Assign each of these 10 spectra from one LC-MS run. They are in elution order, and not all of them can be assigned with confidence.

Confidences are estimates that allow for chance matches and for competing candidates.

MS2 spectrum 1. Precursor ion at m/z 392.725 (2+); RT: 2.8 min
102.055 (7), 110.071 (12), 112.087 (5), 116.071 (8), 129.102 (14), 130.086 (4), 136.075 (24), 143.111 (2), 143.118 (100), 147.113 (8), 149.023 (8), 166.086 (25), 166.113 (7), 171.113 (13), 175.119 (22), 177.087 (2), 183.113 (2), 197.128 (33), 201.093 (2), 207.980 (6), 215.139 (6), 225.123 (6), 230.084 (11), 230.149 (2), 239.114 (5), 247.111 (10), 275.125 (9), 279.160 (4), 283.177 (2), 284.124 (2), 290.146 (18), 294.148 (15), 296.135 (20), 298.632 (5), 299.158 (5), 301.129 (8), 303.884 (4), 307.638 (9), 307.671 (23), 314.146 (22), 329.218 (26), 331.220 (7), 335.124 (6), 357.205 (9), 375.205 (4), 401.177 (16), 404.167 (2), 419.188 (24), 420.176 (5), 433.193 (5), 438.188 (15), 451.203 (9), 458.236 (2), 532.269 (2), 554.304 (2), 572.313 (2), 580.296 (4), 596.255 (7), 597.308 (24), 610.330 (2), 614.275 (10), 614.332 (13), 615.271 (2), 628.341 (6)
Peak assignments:
175.119: y1 +R
331.220: y2 +R
279.160: y4^2 +PE
614.332: y5 +G
307.671: y5^2
357.205: y6^2 +V
171.113: b2 +AV
610.330: b6
597.308: y5-17
299.158: y5-17^2
143.118: a2
284.124: int. GPE
102.055: imm(E)
112.087: imm(R-17)
Suggested sequence: AVGPERR
Conf.: 90%
Also possible: none

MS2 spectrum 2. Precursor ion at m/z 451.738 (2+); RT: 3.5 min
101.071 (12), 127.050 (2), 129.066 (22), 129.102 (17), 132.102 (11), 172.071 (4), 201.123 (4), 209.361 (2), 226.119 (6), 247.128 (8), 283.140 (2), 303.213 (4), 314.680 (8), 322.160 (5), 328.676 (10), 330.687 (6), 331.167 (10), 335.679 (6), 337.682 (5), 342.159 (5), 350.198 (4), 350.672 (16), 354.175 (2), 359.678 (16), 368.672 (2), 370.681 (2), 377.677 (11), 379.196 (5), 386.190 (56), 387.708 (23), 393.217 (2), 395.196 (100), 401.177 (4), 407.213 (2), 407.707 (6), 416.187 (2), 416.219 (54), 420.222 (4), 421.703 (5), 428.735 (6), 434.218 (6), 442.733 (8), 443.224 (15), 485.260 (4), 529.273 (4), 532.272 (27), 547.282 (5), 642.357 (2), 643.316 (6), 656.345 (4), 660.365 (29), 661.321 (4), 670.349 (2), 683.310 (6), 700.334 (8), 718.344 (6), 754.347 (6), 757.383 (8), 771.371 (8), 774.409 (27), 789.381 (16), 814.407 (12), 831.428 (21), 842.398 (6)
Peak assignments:
132.102: y1 +L
247.128: y2 +D
532.272: y4 +RE
660.365: y5 +K
330.687: y5^2
774.409: y6 +N
387.708: y6^2
831.428: y7 +G
416.219: y7^2
129.066: b2 +AG
656.345: b6
328.676: b6^2
771.371: b7 +D
386.190: b7^2
642.357: y5-18
757.383: y6-17
379.196: y6-17^2
814.407: y7-17
407.213: y7-18^2
407.707: y7-17^2
354.175: b4-17
754.347: b7-17
377.677: b7-17^2
101.071: a2
442.733: parent-18^2
443.224: parent-17^2
172.071: int. GN
401.177: int. RED
529.273: int. KRED
Suggested sequence: AGNKREDL
Conf.: 99%
Also possible: none

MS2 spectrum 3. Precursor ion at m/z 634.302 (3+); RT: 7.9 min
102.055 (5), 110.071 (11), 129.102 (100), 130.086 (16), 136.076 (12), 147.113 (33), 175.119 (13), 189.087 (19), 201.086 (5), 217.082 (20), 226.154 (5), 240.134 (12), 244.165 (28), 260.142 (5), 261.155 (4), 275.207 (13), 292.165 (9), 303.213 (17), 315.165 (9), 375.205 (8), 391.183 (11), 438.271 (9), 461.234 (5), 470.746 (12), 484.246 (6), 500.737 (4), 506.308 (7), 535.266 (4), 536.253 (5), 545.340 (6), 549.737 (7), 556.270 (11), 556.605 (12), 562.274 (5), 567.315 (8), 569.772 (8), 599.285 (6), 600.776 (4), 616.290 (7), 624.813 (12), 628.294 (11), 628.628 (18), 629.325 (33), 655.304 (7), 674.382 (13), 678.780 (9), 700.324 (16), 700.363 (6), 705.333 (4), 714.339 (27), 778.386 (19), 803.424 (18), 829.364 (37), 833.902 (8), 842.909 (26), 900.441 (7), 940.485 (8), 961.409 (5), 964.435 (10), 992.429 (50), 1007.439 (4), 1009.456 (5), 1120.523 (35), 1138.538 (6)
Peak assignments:
175.119: y1 +R
303.213: y2 +K
545.340: y4 +IE
674.382: y5 +E
803.424: y6 +E
940.485: y7 +H
470.746: y7^2
535.266: y8^2 +E
714.339: y11^2 +TQE
778.386: y12^2 +K
842.909: y13^2 +E
562.274: y13^3
217.082: b2 +SE
961.409: b8
549.737: b9^2 +H
678.780: b11^2 +EE
655.304: y10-17^2
705.333: y11-18^2
833.902: y13-18^2
189.087: a2
628.294: parent-18^3
628.628: parent-17^3
102.055: imm(E)
110.071: imm(H)
Suggested sequence: SEEKTQEEHEEIEKR
Conf.: 99%
Also possible: none

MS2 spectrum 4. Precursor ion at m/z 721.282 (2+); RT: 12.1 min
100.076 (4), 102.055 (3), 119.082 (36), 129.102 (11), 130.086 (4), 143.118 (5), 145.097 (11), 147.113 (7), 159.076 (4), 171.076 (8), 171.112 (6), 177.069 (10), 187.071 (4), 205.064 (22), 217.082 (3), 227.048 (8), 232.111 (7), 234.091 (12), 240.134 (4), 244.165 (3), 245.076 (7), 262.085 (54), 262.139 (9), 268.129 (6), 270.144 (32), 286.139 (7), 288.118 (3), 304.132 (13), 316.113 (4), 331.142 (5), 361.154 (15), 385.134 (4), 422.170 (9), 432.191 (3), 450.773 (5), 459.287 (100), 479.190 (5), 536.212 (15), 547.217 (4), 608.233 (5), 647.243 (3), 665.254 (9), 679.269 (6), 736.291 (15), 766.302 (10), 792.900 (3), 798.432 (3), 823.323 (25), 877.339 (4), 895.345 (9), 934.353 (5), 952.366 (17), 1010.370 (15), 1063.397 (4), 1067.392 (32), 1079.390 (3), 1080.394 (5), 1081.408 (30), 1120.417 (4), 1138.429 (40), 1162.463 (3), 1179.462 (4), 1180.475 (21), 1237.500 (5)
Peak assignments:
1010.370: y7
1120.417: b9
547.217: y8-18^2
1162.463: y9-64
Suggested sequence: QSDTYFC[+57.0215]MSM[+15.9949]R
Conf.: 30%
Also possible: QSDTYFC[+57.0215]M[+15.9949]SMR, 30%

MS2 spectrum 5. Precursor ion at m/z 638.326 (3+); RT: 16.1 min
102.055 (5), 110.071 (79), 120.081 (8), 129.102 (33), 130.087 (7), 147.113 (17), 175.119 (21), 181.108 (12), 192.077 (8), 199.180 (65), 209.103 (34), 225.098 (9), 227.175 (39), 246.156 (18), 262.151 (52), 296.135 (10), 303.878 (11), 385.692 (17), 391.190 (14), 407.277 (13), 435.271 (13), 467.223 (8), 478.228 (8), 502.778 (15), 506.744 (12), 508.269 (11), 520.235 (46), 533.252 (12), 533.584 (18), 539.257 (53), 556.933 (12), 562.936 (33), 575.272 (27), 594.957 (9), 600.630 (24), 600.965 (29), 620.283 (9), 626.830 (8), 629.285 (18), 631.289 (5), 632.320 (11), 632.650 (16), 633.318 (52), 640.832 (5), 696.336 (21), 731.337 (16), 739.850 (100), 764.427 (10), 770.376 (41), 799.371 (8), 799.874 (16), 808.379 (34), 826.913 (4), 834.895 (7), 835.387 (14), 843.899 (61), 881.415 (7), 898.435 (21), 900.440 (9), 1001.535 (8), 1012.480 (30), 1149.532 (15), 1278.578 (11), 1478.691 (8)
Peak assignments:
175.119: y1 +R
262.151: y2 +S
391.190: y3 +E
520.235: y4 +E
633.318: y5 +I
770.376: y6 +H
385.692: y6^2
898.435: y7 +Q
1012.480: y8 +N
506.744: y8^2
1149.532: y9 +H
575.272: y9^2
1278.578: y10 +E
696.336: y11^2 +I
1478.691: y12 +S
739.850: y12^2
808.379: y13^2 +H
539.257: y13^3
843.899: y14^2 +A
562.936: y14^3
900.440: y15^2 +L
600.630: y15^3
227.175: b2 +IL
435.271: b4 +AH
764.427: b7 +SIE
508.269: b9^2 +HN
640.832: b11^2 +QH
881.415: y7-17
731.337: y12-17^2
799.371: y13-18^2
799.874: y13-17^2
834.895: y14-18^2
835.387: y14-17^2
199.180: a2
407.277: a4
632.320: parent-18^3
632.650: parent-17^3
181.108: int. AH-28
209.103: int. AH
225.098: int. HS
296.135: int. AHS
467.223: int. HSIE
102.055: imm(E)
110.071: imm(H)
600.965: y15^3 iso1
Suggested sequence: ILAHSIEHNQHIEESR
Conf.: 99%
Also possible: none

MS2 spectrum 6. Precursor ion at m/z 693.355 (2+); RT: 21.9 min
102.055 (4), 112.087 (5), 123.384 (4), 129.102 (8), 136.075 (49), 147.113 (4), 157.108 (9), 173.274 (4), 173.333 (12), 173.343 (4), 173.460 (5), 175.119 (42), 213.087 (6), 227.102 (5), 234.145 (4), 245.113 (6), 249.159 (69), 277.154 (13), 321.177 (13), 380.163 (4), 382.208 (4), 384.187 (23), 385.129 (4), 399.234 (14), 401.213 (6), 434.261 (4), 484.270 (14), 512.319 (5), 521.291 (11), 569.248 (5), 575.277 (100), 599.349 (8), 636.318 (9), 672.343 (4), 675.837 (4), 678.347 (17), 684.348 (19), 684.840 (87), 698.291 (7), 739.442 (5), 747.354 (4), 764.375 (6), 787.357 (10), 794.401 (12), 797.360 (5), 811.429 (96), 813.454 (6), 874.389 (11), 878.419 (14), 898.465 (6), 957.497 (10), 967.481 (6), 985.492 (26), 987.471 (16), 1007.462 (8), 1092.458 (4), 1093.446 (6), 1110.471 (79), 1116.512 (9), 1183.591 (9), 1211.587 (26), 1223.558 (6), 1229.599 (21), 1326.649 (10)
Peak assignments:
175.119: y1 +R
401.213: y3 +PE
575.277: y5 +SS
787.357: y7 +PD
874.389: y8 +S
987.471: y9 +I
1116.512: y10 +E
1229.599: y11 +L
399.234: b3 +RLE
512.319: b4 +I
599.349: b5 +S
811.429: b7 +PD
898.465: b8 +S
985.492: b9 +S
1211.587: b11 +PE
157.108: y1-18
384.187: y3-17
382.208: b3-17
794.401: b7-17
967.481: b9-18
957.497: a9
1183.591: a11
684.348: parent-18^2
684.840: parent-17^2
213.087: int. PD
227.102: int. PE
102.055: imm(E)
112.087: imm(R-17)
Suggested sequence: RLEISPDSSPER
Conf.: 99%
Also possible: none

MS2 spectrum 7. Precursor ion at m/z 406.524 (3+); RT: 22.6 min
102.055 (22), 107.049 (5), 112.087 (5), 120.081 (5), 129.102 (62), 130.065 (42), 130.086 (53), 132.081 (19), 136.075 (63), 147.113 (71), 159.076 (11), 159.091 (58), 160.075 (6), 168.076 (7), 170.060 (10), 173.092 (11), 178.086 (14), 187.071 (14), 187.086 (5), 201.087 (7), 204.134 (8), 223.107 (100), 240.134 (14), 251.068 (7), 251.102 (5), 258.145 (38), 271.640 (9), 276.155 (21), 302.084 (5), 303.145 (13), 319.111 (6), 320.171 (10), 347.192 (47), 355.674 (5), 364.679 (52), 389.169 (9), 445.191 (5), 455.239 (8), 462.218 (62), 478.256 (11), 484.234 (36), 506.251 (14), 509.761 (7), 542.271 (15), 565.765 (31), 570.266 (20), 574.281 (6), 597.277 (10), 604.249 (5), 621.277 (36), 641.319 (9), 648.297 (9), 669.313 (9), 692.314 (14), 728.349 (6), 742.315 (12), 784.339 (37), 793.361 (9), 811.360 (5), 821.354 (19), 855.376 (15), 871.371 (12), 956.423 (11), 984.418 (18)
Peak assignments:
147.113: y1 +K
276.155: y2 +E
347.192: y3 +A
462.218: y4 +D
648.297: y5 +W
811.360: y6 +Y
484.234: y7^2 +R
565.765: y8^2 +Y
251.102: b2 +SY
570.266: b4 +RY
871.371: b6 +WD
129.102: y1-18
130.086: y1-17
258.145: y2-18
445.191: y4-17
223.107: a2
542.271: a4
159.076: int. DA-28
173.092: int. AE-28
187.071: int. DA
201.087: int. AE
320.171: int. YR
506.251: int. RYW
621.277: int. RYWD
669.313: int. YRYW
102.055: imm(E)
112.087: imm(R-17)
136.075: imm(Y)
159.091: imm(W)
Suggested sequence: SYRYWDAEK
Conf.: 99%
Also possible: none

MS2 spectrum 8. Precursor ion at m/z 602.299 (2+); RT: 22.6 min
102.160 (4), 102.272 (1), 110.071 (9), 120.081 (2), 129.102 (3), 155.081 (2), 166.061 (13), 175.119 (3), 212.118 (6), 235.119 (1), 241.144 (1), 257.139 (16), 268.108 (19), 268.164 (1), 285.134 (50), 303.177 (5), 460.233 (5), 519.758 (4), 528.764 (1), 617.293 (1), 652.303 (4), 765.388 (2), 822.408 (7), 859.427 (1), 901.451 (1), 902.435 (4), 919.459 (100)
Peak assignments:
175.119: y1 +R
303.177: y2 +Q
652.303: y5 +GYE
765.388: y6 +L
822.408: y7 +G
919.459: y8 +P
460.233: y8^2
528.764: y9^2 +H
285.134: b2 +FH
901.451: y8-18
902.435: y8-17
519.758: y9-18^2
257.139: a2
155.081: int. PG
235.119: int. HP
268.164: int. PGL
617.293: int. PGLGYE
110.071: imm(H)
120.081: imm(F)
Suggested sequence: FHPGLGYEQR
Conf.: 99%
Also possible: none

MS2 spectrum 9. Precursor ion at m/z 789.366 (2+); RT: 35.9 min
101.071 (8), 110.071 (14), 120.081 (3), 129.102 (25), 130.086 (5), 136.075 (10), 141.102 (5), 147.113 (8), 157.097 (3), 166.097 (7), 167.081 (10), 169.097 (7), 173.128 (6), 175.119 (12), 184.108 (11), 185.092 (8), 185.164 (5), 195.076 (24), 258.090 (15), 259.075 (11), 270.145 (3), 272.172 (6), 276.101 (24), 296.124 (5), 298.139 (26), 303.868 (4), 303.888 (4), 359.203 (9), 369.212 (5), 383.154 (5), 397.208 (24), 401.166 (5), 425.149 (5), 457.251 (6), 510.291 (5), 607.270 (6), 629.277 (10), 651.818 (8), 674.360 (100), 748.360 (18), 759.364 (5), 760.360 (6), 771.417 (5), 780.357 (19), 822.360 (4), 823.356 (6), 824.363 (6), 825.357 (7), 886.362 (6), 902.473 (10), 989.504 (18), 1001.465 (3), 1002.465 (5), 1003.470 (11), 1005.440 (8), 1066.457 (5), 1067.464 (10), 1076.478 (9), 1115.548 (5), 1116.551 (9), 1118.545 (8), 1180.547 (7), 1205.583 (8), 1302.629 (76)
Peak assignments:
175.119: y1 +R
272.172: y2 +P
359.203: y3 +S
674.360: y6 +PAF
902.473: y8 +LD
989.504: y9 +S
1118.545: y10 +E
1205.583: y11 +S
1302.629: y12 +P
651.818: y12^2
276.101: b2 +QM[+15.9949]
258.090: b2-18
259.075: b2-17
886.362: b8-18
101.071: a1
780.357: parent-18^2
141.102: int. PA-28
157.097: int. PS-28
167.081: int. PS-18
169.097: int. PA
185.092: int. PS
397.208: int. LDPA
401.166: int. PSES
629.277: int. PSESLD
120.081: imm(F)
Suggested sequence: QM[+15.9949]PSESLDPAFSPR
Conf.: 99%
Also possible: none

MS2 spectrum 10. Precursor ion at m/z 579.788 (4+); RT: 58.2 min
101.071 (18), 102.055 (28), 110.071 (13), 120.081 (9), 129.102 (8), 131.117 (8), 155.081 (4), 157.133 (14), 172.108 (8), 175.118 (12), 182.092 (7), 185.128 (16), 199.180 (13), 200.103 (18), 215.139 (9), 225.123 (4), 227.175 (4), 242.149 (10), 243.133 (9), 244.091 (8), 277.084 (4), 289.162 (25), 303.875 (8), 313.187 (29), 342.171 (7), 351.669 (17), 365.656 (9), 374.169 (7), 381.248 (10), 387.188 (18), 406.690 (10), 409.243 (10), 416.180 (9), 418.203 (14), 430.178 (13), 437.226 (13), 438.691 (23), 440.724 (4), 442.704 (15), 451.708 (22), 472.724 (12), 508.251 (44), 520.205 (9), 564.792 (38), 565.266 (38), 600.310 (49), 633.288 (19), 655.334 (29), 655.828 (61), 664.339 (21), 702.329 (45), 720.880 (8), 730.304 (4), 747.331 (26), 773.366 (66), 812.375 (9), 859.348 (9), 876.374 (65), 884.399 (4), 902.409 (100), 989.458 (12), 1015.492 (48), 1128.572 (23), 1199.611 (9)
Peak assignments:
175.118: y1 +R
289.162: y2 +N
418.203: y3 +E
565.266: y4 +F
702.329: y5 +H
351.669: y5^2
773.366: y6 +A
387.188: y6^2
902.409: y7 +E
451.708: y7^2
1015.492: y8 +I
508.251: y8^2
1128.572: y9 +L
564.792: y9^2
1199.611: y10 +A
600.310: y10^2
664.339: y11^2 +Q
720.880: y12^2 +L
277.084: b2 +M[+15.9949]E
520.205: b4 +KD
633.288: b5 +L
747.331: b6 +N
374.169: b6^2
876.374: b7 +E
438.691: b7^2
989.458: b8 +L
884.399: y7-18
442.704: y7-18^2
655.334: y11-18^2
655.828: y11-17^2
730.304: b6-17
365.656: b6-17^2
812.375: b7-64
859.348: b7-17
430.178: b7-17^2
157.133: int. AL-28
172.108: int. QA-28
185.128: int. AL
199.180: int. LI-28
200.103: int. QA
215.139: int. EL-28
225.123: int. EL-18
227.175: int. LI
242.149: int. LQ
243.133: int. EL
244.091: int. NE
313.187: int. LQA
101.071: imm(Q)
102.055: imm(E)
110.071: imm(H)
120.081: imm(F)
Suggested sequence: M[+15.9949]EKDLNELQALIEAHFENR
Conf.: 99%
Also possible: none

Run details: Sample source (organism): Homo sapiens. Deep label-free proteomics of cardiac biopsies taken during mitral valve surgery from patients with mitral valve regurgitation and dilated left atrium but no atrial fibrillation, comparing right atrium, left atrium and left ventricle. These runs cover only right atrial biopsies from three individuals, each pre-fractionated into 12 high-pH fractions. The sample: material: right atrium biopsy; clinical group: mitral valve regurgitation; fraction: 4. The digesting enzyme was trypsin. Spectra were acquired by HCD fragmentation; the instrument was Q Exactive.